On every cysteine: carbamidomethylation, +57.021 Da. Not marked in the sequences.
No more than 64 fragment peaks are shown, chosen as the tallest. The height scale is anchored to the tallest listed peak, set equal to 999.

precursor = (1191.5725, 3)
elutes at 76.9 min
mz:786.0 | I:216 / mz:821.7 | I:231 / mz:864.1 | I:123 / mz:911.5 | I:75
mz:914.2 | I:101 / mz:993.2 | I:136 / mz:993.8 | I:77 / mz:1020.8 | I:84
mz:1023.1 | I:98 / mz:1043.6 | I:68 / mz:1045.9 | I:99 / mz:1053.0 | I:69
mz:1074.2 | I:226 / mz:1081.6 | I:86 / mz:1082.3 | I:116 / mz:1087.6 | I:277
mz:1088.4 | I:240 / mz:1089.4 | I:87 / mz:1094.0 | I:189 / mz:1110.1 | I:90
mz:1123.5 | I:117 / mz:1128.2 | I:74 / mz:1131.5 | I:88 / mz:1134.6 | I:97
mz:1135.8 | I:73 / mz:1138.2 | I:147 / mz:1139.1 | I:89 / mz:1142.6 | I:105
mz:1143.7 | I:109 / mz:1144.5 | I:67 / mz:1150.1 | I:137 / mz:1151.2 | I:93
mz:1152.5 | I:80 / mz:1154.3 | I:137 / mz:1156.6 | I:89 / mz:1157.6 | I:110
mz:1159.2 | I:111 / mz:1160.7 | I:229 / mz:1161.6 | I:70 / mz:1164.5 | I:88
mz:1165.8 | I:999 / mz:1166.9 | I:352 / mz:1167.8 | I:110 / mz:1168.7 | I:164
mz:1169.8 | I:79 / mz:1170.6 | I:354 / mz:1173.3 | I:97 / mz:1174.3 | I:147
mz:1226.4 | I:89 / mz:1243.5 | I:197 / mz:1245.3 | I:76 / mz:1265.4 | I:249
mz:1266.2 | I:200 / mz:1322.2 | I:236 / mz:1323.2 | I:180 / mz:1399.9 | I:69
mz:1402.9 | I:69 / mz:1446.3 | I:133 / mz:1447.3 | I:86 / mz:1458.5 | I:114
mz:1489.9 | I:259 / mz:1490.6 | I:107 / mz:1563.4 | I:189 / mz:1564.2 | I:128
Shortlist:
  FGQDFSTFLEAGVEM(+15.99)AGQAPSQEDRAQVVSNLK | high
PTMs: oxidation on M15
Elemental formula: C154H238N42O54S
Mass error: +1.9 ppm
Explained intensity: 31%
Bond coverage: 10 of 32
Explained peaks: 1165.8 is y22²⁺ | 1087.6 is y20²⁺ | 1489.9 is y28²⁺ | 1322.2 is y25²⁺ | 1243.5 is b11 | 1094.0 is b21²⁺ | 1563.4 is y29²⁺ | 1446.3 is y27²⁺ | 914.2 is y17²⁺ | 1023.1 is y19²⁺ | 1128.2 is y21-H2O²⁺ | 1399.9 is b13 | 1043.6 is b9 | 1144.5 is a10

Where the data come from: Proteolysis was carried out with trypsin. MS2 fragmentation method: CID. Fragments were measured at unit resolution, so match them within 0.5 m/z.